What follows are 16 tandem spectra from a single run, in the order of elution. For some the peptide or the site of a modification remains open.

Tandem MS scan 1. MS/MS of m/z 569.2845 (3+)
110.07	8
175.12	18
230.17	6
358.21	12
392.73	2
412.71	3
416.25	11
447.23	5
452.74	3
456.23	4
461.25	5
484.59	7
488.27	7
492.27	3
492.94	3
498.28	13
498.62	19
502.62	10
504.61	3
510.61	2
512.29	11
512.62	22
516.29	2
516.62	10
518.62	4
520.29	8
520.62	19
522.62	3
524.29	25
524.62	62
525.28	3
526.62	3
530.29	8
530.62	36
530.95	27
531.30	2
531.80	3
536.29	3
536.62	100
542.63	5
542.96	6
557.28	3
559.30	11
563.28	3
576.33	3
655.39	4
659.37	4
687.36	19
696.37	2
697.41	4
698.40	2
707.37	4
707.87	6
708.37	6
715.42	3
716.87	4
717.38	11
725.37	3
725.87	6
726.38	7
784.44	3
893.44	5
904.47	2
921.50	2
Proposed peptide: [TMT6plex]-GNSAQHS[Phospho]PSSLRR (very strong)
Formula: C63[13C]4H114N24[15N]O25P; Theoretical neutral mass: 1704.8260 Da; Error: +3.3 ppm
Labelled peaks:
536.62 → precursor-H3PO4+++
687.36 → b5+
175.12 → y1+
358.21 → y6++
717.38 → b12-H3PO4++
559.30 → b4+
110.07 → Imm-H
488.27 → b3+
230.17 → tag ion
447.23 → b7-H3PO4++
461.25 → y8-H3PO4++
893.44 → b7-H3PO4+
697.41 → y6-H2O+
659.37 → a5+
784.44 → y7-H3PO4+
563.28 → precursor-H2O+++
715.42 → y6+
412.71 → b6++
921.50 → y8-H3PO4+
392.73 → y7-H3PO4++
698.40 → y6-NH3+
531.30 → a4+

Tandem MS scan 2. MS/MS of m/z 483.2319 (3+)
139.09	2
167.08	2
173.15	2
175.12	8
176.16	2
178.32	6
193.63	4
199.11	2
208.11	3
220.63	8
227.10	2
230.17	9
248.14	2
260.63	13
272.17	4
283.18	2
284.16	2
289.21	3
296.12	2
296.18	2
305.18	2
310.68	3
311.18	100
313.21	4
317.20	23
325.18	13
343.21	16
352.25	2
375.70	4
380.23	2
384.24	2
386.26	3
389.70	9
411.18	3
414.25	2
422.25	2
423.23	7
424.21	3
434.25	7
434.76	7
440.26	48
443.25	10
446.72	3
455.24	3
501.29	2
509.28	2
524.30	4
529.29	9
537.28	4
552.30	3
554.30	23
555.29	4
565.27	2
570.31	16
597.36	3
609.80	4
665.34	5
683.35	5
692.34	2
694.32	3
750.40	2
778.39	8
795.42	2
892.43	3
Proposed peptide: [TMT6plex]-SPSS[Phospho]PENPPAR (strong)
Formula: C55[13C]4H96N16[15N]O23P; Theoretical neutral mass: 1446.6707 Da; Error: +2.2 ppm
Labelled peaks:
440.26 → y4+
554.30 → y5+
317.20 → b1+
570.31 → b4-H3PO4+
343.21 → y3+
230.17 → tag ion
220.63 → y4++
175.12 → y1+
423.23 → y4-NH3+
665.34 → y6-H2O+
683.35 → y6+
537.28 → y5-NH3+
289.21 → a1+
386.26 → a2+
422.25 → y4-H2O+
501.29 → b3+
414.25 → b2+

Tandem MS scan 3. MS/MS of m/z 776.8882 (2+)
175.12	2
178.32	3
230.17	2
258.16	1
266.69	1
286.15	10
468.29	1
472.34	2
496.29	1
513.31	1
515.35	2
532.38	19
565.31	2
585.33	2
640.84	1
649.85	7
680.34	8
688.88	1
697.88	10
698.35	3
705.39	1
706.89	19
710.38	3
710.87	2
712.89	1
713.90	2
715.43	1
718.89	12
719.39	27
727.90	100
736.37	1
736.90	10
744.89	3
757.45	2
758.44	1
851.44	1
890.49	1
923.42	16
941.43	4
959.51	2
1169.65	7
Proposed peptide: [Acetyl]-SRPLS[Phospho]DQDK[TMT6plex]R (very strong)
Formula: C58[13C]4H107N19[15N]O24P; Theoretical neutral mass: 1551.7609 Da; Error: +0.6 ppm
Labelled peaks:
727.90 → precursor-H3PO4++
532.38 → y2+
923.42 → b8-H3PO4+
286.15 → b2+
680.34 → b6-H3PO4+
1169.65 → y8-H3PO4+
585.33 → y8-H3PO4++
515.35 → y2-NH3+
230.17 → tag ion
175.12 → y1+
959.51 → y6-H3PO4+
565.31 → b5-H3PO4+
757.45 → y4-H2O+
258.16 → a2+
496.29 → b4+
890.49 → y5+
640.84 → b9-H3PO4++
468.29 → a4+
758.44 → y4-NH3+

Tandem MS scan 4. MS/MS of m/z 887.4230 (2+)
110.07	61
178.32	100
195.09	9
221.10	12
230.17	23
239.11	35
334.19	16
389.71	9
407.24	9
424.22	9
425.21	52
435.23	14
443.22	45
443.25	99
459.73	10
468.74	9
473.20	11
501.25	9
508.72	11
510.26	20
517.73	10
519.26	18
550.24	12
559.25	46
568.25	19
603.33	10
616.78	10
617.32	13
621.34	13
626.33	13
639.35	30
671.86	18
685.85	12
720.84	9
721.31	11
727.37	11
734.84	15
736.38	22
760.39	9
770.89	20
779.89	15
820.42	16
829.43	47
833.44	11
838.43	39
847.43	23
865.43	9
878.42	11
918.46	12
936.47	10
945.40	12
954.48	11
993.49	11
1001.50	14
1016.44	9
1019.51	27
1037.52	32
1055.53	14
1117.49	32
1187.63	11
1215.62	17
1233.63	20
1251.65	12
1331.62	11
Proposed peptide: [TMT6plex]-GSS[Phospho]PTHSATPVHTSV (strong)
Formula: C69[13C]4H118N20[15N]O28P; Theoretical neutral mass: 1772.8297 Da; Error: +1.0 ppm
Labelled peaks:
443.25 → b3-H3PO4+
110.07 → Imm-H
425.21 → y4-H2O+
559.25 → b9-H2O++
443.22 → y4+
838.43 → precursor-H3PO4++
239.11 → internal TH
1037.52 → b9-H3PO4+
1117.49 → b9-H2O+
639.35 → y6+
230.17 → tag ion
736.38 → b13-H3PO4++
1233.63 → y12+
568.25 → b9++
519.26 → b9-H3PO4++
334.19 → internal PVH
779.89 → b14-H3PO4++
734.84 → b12++
435.23 → internal TPVH
621.34 → y6-H2O+
945.40 → b7-H2O+
221.10 → internal TH-H2O
685.85 → b12-H3PO4++
473.20 → b7-H2O++
878.42 → precursor-H2O++
508.72 → b8-H2O++
1331.62 → b11+
721.31 → b5-H2O+
616.78 → b10++
517.73 → b8++
936.47 → b8-H3PO4+
468.74 → b8-H3PO4++
865.43 → b7-H3PO4+
1016.44 → b8-H2O+

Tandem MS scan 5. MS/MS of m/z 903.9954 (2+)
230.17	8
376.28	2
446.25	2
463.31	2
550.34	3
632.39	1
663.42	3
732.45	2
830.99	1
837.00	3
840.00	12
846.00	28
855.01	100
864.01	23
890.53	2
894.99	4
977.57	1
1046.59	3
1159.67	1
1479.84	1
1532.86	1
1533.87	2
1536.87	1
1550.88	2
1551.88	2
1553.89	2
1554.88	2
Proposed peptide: [TMT6plex]-SESK[TMT6plex]SS[Phospho]ISSK[TMT6plex] (very strong)
Formula: C65[13C]12H135N15[15N]3O28P; Theoretical neutral mass: 1805.9744 Da; Error: +1.0 ppm
Labelled peaks:
855.01 → precursor-H3PO4++
230.17 → tag ion
894.99 → precursor-H2O++
1046.59 → b6-H3PO4+
550.34 → y3+
663.42 → y4+
890.53 → b4+
463.31 → y2+
376.28 → y1+
446.25 → b2+
732.45 → y5-H3PO4+
1159.67 → b7-H3PO4+
632.39 → y8-H3PO4++
977.57 → b5+

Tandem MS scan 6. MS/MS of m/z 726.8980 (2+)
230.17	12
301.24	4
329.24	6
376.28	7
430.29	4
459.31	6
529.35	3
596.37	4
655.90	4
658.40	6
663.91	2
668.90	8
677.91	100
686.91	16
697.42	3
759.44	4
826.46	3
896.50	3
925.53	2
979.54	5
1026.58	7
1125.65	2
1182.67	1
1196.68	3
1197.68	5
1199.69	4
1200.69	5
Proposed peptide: [TMT6plex]-VTVETHT[Phospho]K[TMT6plex] (very strong)
Formula: C55[13C]8H108N13[15N]2O21P; Theoretical neutral mass: 1451.7791 Da; Error: +1.6 ppm
Labelled peaks:
677.91 → precursor-H3PO4++
230.17 → tag ion
376.28 → y1+
1026.58 → y7-H3PO4+
459.31 → y2-H3PO4+
329.24 → b1+
658.40 → b4+
979.54 → b7-H3PO4+
759.44 → b5+
301.24 → a1+
430.29 → b2+
596.37 → y3-H3PO4+
697.42 → y4-H3PO4+
826.46 → y5-H3PO4+
529.35 → b3+
896.50 → b6+
925.53 → y6-H3PO4+

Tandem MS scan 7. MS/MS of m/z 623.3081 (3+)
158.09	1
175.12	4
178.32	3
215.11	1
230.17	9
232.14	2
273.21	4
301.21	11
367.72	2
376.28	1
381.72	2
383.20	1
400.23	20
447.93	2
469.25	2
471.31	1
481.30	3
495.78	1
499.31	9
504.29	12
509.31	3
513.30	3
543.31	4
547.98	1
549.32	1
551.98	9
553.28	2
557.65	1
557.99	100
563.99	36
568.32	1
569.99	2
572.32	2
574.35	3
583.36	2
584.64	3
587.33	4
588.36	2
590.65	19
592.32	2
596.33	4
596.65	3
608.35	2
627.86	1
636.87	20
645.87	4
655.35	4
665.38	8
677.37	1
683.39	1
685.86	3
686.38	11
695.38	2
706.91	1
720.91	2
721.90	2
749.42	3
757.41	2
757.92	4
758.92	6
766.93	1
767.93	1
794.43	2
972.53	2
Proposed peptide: [TMT6plex]-APTPS[Phospho]PVRSVS[Phospho]PAGR (strong); alternatively [TMT6plex]-APT[Phospho]PSPVRSVS[Phospho]PAGR (very weak)
These differ only in where the modification sits.
Formula: C71[13C]4H129N22[15N]O28P2; Theoretical neutral mass: 1866.8957 Da; Error: +3.6 ppm
Labelled peaks under the best match:
400.23 → y4+
590.65 → precursor-H3PO4+++
504.29 → y10-H3PO4++
301.21 → b1+
230.17 → tag ion
499.31 → b3+
665.38 → b5-H3PO4+
175.12 → y1+
273.21 → a1+
655.35 → y7-H3PO4+
481.30 → b3-H2O+
509.31 → b8-H3PO4++
685.86 → b11-H3PO4++
232.14 → y2+
469.25 → y5-H3PO4+
553.28 → y10++
215.11 → y2-NH3+
568.32 → y6-H3PO4+
158.09 → y1-NH3+
471.31 → a3+
383.20 → y4-NH3+

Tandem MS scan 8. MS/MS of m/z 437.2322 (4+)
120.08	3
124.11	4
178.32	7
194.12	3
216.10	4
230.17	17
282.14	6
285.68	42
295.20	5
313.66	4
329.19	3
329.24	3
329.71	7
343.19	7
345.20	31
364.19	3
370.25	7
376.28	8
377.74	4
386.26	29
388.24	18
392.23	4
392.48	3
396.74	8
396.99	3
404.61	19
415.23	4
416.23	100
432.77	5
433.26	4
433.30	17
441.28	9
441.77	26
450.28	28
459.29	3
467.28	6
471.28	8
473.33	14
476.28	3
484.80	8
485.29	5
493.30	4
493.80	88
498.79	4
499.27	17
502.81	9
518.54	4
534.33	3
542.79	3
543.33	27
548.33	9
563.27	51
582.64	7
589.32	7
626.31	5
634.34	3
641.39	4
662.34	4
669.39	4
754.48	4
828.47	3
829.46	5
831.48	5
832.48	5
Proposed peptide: [TMT6plex]-DAM[Oxidation]VSQLS[Phospho]RGK[TMT6plex] (very strong)
Formula: C64[13C]8H127N18[15N]2O25PS; Theoretical neutral mass: 1744.8949 Da; Error: +2.8 ppm
Labelled peaks:
416.23 → b2+
493.80 → y7-H3PO4++
563.27 → b3+
345.20 → b1+
386.26 → y5-H3PO4++
450.28 → y6-H3PO4++
543.33 → y8-H3PO4++
388.24 → a2+
499.27 → y6++
230.17 → tag ion
433.30 → y2+
376.28 → y1+
582.64 → precursor+++
329.71 → y4-H3PO4++
295.20 → y3++
216.10 → internal SQ
662.34 → b4+
634.34 → a4+
542.79 → y7++

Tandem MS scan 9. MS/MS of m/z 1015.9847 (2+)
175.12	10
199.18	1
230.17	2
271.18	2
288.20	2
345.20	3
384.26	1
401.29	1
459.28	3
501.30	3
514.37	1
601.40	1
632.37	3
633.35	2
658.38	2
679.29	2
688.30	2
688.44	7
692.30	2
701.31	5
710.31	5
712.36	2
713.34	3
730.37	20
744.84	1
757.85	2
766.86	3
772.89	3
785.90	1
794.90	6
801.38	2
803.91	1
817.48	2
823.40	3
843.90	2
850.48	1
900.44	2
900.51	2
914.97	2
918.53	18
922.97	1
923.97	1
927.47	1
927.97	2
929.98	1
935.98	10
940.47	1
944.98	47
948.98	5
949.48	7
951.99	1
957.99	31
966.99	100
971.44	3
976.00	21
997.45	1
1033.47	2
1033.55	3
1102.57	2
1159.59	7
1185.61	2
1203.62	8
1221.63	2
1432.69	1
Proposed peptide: [TMT6plex]-DRGGDTS[Phospho]DTESSIIIR (strong); alternatively [TMT6plex]-DRGGDT[Phospho]SDTESSIIIR (very weak)
These differ only in where the modification sits.
Formula: C76[13C]4H137N23[15N]O35P; Theoretical neutral mass: 2029.9520 Da; Error: +1.4 ppm
Labelled peaks under the best match:
966.99 → precursor-H3PO4++
730.37 → b5+
918.53 → y8+
175.12 → y1+
1203.62 → y11-H3PO4+
688.44 → y6+
794.90 → y15-H3PO4++
710.31 → b12-H3PO4++
345.20 → b1+
713.34 → b5-NH3+
1033.55 → y9+
501.30 → b2+
766.86 → b13-H3PO4++
823.40 → b14-H3PO4++
900.44 → b7-H3PO4+
271.18 → y2-NH3+
288.20 → y2+
230.17 → tag ion
1102.57 → y10-H3PO4+
712.36 → b5-H2O+
900.51 → y8-H2O+
843.90 → y15++
817.48 → y7+
401.29 → y3+
601.40 → y5+
1432.69 → y14-H3PO4+
384.26 → y3-NH3+
514.37 → y4+

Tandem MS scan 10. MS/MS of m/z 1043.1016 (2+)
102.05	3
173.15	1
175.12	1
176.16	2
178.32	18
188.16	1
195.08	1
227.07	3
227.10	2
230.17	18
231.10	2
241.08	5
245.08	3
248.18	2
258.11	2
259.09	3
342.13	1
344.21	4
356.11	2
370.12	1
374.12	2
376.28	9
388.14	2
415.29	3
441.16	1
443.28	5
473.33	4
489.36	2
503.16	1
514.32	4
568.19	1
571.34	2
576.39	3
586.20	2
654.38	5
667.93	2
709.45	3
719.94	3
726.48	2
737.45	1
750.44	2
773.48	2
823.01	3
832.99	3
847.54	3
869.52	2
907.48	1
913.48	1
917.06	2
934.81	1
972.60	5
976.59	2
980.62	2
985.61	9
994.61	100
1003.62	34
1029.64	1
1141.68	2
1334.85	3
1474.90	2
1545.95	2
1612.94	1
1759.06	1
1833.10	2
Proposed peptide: [TMT6plex]-NVAGT[Phospho]K[TMT6plex]EGTLSIK[TMT6plex] (strong)
Formula: C80[13C]12H161N19[15N]3O29P; Theoretical neutral mass: 2084.1851 Da; Error: +1.7 ppm
Labelled peaks:
230.17 → tag ion
376.28 → y1+
654.38 → b5-H3PO4+
443.28 → b2+
344.21 → b1+
514.32 → b3+
576.39 → y3+
847.54 → y6+
415.29 → a2+
102.05 → Imm-E
571.34 → b4+
489.36 → y2+
976.59 → y7+
737.45 → y10-H3PO4++

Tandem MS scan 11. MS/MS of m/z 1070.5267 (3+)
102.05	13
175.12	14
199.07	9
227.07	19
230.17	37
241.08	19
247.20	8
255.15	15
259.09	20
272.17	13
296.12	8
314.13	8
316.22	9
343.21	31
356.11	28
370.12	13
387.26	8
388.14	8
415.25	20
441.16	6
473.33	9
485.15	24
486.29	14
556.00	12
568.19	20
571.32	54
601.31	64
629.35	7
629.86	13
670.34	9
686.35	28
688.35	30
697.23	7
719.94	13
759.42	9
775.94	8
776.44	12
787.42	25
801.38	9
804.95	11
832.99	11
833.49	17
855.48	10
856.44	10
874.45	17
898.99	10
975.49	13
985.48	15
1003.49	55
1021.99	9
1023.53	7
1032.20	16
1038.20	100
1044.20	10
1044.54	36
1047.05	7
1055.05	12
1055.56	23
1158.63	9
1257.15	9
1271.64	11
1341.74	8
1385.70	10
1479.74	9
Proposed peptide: [TMT6plex]-NAADSVSEPSESTGPIT[Phospho]VK[TMT6plex]DDVEAPR (weak); alternatively [TMT6plex]-NAADSVSEPSES[Phospho]TGPITVK[TMT6plex]DDVEAPR (very weak); alternatively [TMT6plex]-NAADSVSEPS[Phospho]ESTGPITVK[TMT6plex]DDVEAPR (very weak); alternatively [TMT6plex]-NAADSVSEPSEST[Phospho]GPITVK[TMT6plex]DDVEAPR (very weak)
These differ only in where the modification sits.
Labelled peaks under the best match:
601.31 → b4+
1003.49 → b8+
571.32 → y5+
230.17 → tag ion
343.21 → y3+
688.35 → b5+
686.35 → y6+
787.42 → b6+
1055.56 → y18-H3PO4++ 13C
415.25 → b2+
874.45 → b7+
985.48 → b8-H2O+
255.15 → y2-NH3+
175.12 → y1+
486.29 → b3+
272.17 → y2+
102.05 → Imm-E
975.49 → a8+
776.44 → y12-H3PO4++ 13C
1055.05 → y18-H3PO4++
856.44 → b7-H2O+
801.38 → y7+
1158.63 → y8+
670.34 → b5-H2O+
316.22 → a1+
759.42 → a6+
775.94 → y12-H3PO4++
314.13 → internal SEP
296.12 → internal SEP-H2O
387.26 → a2+
629.35 → y9++

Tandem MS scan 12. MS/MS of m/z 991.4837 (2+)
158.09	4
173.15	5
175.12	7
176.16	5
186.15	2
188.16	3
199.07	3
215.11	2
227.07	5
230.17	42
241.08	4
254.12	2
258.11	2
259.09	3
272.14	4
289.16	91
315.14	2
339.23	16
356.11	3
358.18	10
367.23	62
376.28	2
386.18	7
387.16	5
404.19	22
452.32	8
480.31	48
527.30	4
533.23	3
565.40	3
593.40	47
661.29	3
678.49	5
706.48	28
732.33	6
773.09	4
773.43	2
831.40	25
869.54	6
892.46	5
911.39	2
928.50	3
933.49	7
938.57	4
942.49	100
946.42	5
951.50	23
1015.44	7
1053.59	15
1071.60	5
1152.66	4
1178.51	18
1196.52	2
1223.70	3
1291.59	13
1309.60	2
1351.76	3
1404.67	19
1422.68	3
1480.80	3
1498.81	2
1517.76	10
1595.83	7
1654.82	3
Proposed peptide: [TMT6plex]-HILIYS[Phospho]DVAQEDGGR (very strong)
Formula: C80[13C]4H134N22[15N]O30P; Theoretical neutral mass: 1980.9509 Da; Error: +1.0 ppm
Labelled peaks:
942.49 → precursor-H3PO4++
289.16 → y3+
367.23 → b1+
480.31 → b2+
593.40 → b3+
230.17 → tag ion
706.48 → b4+
831.40 → y8+
404.19 → y4+
1404.67 → y13-H3PO4+
1178.51 → y11-H3PO4+
339.23 → a1+
1053.59 → b7-H3PO4+
1291.59 → y12-H3PO4+
1517.76 → y14-H3PO4+
452.32 → a2+
1595.83 → b12-H3PO4+
175.12 → y1+
1015.44 → y10-H3PO4+
386.18 → y4-H2O+
732.33 → y7+
869.54 → b5+
946.42 → y9+
678.49 → a4+
387.16 → y4-NH3+
158.09 → y1-NH3+
1152.66 → b8-H3PO4+
527.30 → b7-H3PO4++
938.57 → b6-H3PO4+
272.14 → y3-NH3+
565.40 → a3+
1223.70 → b9-H3PO4+
661.29 → y6+
533.23 → y5+
1351.76 → b10-H3PO4+
1480.80 → b11-H3PO4+
258.11 → internal QE
215.11 → y2-NH3+

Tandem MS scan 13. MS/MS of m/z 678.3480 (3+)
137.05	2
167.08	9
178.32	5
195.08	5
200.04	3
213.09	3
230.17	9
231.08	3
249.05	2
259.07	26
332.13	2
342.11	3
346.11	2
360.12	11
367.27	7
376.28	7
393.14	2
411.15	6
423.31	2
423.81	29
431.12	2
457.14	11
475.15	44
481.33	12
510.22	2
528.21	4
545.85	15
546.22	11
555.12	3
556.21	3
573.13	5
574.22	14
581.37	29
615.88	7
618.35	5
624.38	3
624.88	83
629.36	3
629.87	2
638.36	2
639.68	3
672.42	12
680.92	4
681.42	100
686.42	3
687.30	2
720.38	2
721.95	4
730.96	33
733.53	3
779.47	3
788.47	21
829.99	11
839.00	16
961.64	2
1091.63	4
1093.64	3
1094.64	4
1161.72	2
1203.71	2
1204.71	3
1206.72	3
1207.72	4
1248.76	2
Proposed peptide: [Acetyl]-S[Phospho]M[Oxidation]TDVLSAEDIK[TMT6plex]K[TMT6plex] (moderate); alternatively [Acetyl]-SM[Oxidation]T[Phospho]DVLSAEDIK[TMT6plex]K[TMT6plex] (very weak)
These differ only in where the modification sits.
Labelled peaks under the best match:
681.42 → y8++
624.88 → y7++
475.15 → b4-H3PO4+
730.96 → y9++
423.81 → y3++
581.37 → y6++
259.07 → b2-H3PO4+
788.47 → y10++
839.00 → y11++
545.85 → y5++
574.22 → b5-H3PO4+
481.33 → y4++
672.42 → y8-H2O++
360.12 → b3-H3PO4+
829.99 → y11-H2O++
230.17 → tag ion
376.28 → y1+
615.88 → y7-H2O++
367.27 → y2++
573.13 → b4+
721.95 → y9-H2O++
733.53 → y2+
779.47 → y10-H2O++
555.12 → b4-H2O+
1248.76 → y7+
1161.72 → y6+
961.64 → y4+
687.30 → b6-H3PO4+

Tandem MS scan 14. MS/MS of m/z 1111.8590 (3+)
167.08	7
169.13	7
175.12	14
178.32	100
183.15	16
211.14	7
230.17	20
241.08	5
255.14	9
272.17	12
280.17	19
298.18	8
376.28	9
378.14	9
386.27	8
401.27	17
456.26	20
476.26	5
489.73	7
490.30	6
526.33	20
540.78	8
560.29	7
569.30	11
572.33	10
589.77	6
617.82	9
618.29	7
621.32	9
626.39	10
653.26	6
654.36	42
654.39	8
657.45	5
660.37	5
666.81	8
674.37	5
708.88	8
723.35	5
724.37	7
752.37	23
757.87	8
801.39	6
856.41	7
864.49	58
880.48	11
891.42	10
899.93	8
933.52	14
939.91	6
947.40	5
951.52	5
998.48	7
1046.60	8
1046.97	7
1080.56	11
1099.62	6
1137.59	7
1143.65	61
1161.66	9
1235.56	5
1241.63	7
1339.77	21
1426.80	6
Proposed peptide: [TMT6plex]-RAS[Phospho]GAPEAEGPLSC[Methylthio]QSPVPIS[Phospho]PLPTPSPR (very strong)
Formula: C134[13C]4H228N37[15N]O49P2S2; Theoretical neutral mass: 3332.5539 Da; Error: +0.4 ppm
Labelled peaks:
1143.65 → y11-H3PO4+
864.49 → y8+
654.36 → y6+
752.37 → b5+
1339.77 → y13-H3PO4+
230.17 → tag ion
526.33 → b3-H3PO4+
456.26 → y4+
280.17 → internal PLS-H2O
183.15 → internal PL-CO
933.52 → y9-H3PO4+
175.12 → y1+
272.17 → y2+
569.30 → b10-H3PO4++
880.48 → b7-H3PO4+
1080.56 → b9-H3PO4+
572.33 → y11-H3PO4++
255.14 → y2-NH3+
617.82 → b11-H3PO4++
621.32 → y11++
378.14 → internal PIS[Phospho]
386.27 → b1+
757.87 → b13-H2O++
666.81 → b11++
298.18 → internal PLS
1046.60 → y10-H3PO4+
899.93 → b16-H3PO4++
540.78 → b9-H3PO4++
654.39 → b5-H3PO4+
1046.97 → b18++
211.14 → internal PL
489.73 → b7++
856.41 → b15-H3PO4++
1241.63 → y11+
618.29 → b10++
724.37 → a5+
1137.59 → b10-H3PO4+
1426.80 → y14-H3PO4+
939.91 → b16-H2O++
589.77 → b9++
476.26 → b8-H3PO4++
951.52 → b8-H3PO4+
1235.56 → b10+
674.37 → b12-H3PO4++
723.35 → b12++

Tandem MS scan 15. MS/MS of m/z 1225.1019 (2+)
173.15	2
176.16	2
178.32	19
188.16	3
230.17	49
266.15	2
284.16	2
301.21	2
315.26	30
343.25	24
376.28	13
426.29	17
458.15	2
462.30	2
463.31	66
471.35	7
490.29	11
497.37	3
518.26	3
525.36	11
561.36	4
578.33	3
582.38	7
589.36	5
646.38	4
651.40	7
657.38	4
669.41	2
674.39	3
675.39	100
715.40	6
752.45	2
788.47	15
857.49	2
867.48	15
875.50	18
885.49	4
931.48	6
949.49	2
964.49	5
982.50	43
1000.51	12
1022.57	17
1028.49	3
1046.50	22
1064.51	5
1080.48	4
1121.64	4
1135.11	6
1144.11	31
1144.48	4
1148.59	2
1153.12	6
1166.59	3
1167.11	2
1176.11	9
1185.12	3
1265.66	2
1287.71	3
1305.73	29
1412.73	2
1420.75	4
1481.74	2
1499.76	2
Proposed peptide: [TMT6plex]-IM[Oxidation]VGS[Phospho]TDDPSVFSLPDSK[TMT6plex] (moderate); alternatively [TMT6plex]-IM[Oxidation]VGST[Phospho]DDPSVFSLPDSK[TMT6plex] (very weak)
These differ only in where the modification sits.
Labelled peaks under the best match:
675.39 → y4+
463.31 → y2+
230.17 → tag ion
315.26 → a1+
1305.73 → y10+
343.25 → b1+
1046.50 → b8-H3PO4+
875.50 → y6+
426.29 → b2-CH4SO+
1022.57 → y7+
788.47 → y5+
376.28 → y1+
490.29 → b2+
525.36 → b3-CH4SO+
1176.11 → precursor-H3PO4++
582.38 → b4-CH4SO+
931.48 → b7-H3PO4+
715.40 → b5-H3PO4+
589.36 → b3+
561.36 → a3+
1121.64 → y8+
657.38 → y4-H2O+
1080.48 → b8-CH4SO+
1420.75 → y11+
1144.48 → b8+
646.38 → b4+
578.33 → y3+
1287.71 → y10-H2O+
518.26 → internal PSVFS
857.49 → y6-H2O+
284.16 → internal PSV
266.15 → internal PSV-H2O

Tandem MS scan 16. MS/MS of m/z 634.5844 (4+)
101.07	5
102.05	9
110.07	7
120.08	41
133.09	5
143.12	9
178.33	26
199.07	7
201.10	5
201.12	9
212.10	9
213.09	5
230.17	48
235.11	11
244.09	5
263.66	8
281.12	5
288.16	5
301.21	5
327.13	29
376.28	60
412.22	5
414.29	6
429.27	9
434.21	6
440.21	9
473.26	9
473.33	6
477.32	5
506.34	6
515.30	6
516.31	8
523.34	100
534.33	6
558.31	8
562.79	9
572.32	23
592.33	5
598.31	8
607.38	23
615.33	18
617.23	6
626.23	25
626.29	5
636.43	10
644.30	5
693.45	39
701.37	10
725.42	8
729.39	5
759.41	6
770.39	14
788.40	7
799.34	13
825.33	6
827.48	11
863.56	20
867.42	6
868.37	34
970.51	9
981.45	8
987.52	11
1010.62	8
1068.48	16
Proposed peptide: [TMT6plex]-SSS[Phospho]VESLSPGGDLFGLGIFK[TMT6plex] (weak); alternatively [TMT6plex]-SS[Phospho]SVESLSPGGDLFGLGIFK[TMT6plex] (weak); alternatively [TMT6plex]-S[Phospho]SSVESLSPGGDLFGLGIFK[TMT6plex] (very weak)
These differ only in where the modification sits.
Labelled peaks under the best match:
523.34 → y2+
376.28 → y1+
230.17 → tag ion
120.08 → Imm-F
693.45 → y4+
868.37 → b6-H2O+
327.13 → internal PGGD
572.32 → b4-H3PO4+
863.56 → y6+
1068.48 → b8-H2O+
799.34 → b5+
636.43 → y3+
701.37 → b5-H3PO4+
102.05 → Imm-E
440.21 → internal PGGDL
473.26 → b3-H3PO4+
212.10 → internal PGG
201.12 → internal SL
1010.62 → y7+
725.42 → y12++
981.45 → b7-H2O+
788.40 → b6-H3PO4+
288.16 → internal SLS

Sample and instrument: The sample was obtained from Mus musculus. The sample: strain: C57BL/6J; material: quadriceps muscle; extract: TiO2 phosphopeptide enrichment (acetyl-lysine flow-through); sex: male; mixed groups: young, aged, aged + Corylin, pooled reference. The digesting enzyme was trypsin. Measurements were performed with Orbitrap Fusion Lumos as the instrument.